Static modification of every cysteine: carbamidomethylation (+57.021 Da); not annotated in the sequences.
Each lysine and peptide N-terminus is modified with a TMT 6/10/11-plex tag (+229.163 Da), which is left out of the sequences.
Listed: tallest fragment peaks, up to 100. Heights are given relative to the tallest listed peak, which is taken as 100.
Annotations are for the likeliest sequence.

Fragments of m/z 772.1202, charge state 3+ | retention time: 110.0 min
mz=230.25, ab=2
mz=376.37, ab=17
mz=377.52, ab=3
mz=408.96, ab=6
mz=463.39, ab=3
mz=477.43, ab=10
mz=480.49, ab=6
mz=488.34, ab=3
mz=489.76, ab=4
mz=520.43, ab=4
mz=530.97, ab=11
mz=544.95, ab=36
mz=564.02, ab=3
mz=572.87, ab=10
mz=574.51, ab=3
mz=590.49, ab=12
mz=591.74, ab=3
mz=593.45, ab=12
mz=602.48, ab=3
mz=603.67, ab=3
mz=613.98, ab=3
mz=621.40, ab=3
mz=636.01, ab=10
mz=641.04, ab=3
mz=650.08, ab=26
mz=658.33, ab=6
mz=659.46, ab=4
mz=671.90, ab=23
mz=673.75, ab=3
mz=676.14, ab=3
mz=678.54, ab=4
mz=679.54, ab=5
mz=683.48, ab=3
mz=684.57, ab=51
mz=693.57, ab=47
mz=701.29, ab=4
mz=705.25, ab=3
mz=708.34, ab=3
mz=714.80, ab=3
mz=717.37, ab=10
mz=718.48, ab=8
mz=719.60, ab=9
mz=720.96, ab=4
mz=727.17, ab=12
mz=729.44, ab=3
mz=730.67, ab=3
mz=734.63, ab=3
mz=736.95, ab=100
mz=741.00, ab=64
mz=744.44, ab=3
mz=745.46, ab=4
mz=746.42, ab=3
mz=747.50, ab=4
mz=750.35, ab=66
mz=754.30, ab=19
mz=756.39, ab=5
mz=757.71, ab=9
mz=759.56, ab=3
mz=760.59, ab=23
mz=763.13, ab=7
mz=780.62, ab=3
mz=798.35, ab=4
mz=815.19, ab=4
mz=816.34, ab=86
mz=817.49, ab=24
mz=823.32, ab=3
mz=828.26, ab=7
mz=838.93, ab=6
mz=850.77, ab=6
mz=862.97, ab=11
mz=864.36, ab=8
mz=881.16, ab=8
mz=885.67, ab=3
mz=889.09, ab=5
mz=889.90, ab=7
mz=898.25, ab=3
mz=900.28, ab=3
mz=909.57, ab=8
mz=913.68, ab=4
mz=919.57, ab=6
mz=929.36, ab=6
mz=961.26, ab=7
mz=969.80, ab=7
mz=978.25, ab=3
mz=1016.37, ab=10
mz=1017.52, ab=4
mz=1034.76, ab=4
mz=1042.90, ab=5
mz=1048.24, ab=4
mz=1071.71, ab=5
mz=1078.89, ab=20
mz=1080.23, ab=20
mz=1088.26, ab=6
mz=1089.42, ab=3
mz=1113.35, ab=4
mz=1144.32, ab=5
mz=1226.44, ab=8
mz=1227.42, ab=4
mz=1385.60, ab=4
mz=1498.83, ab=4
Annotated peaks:
376.37	y1 +K
477.43	y2 +T
590.49	y3 +L
719.60	y4 +E
613.98	y9++
678.54	y10++ +E
488.34	b2 +EE
544.95	b5++ +KNE
593.45	b6++ +P
650.08	b7++ +L
693.57	b8++ +S
1498.83	b9 +L
750.35	b9++
862.97	b11++ +PE
919.57	b12++ +L
684.57	b8-H2O++
741.00	b9-H2O++
377.52	y1 13C
Plausible peptides:
- EEKNEPLSLPELTK	high, 99%
Mods: only the fixed ones; Formula: C95[13C]12H179N20[15N]3O32; Calculated monoisotopic mass: 2313.3400 Da; Precursor mass error: -0.5 ppm; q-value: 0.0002; Species: Homo sapiens; Precursor neutral mass: 2313.339 Da

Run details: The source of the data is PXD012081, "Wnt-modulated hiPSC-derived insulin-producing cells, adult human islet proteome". Taxon: Homo sapiens. The sample: run type: fraction series; material: hiPSC-derived pancreatic endocrine cells and adult pancreatic islets (mixed in TMT pool); extract: basic pH reversed-phase peptide fraction. Digest: trypsin. Tandem mass spectra were obtained on Orbitrap Fusion by means of CID fragmentation. Expect fragment mass errors of up to 0.5 m/z.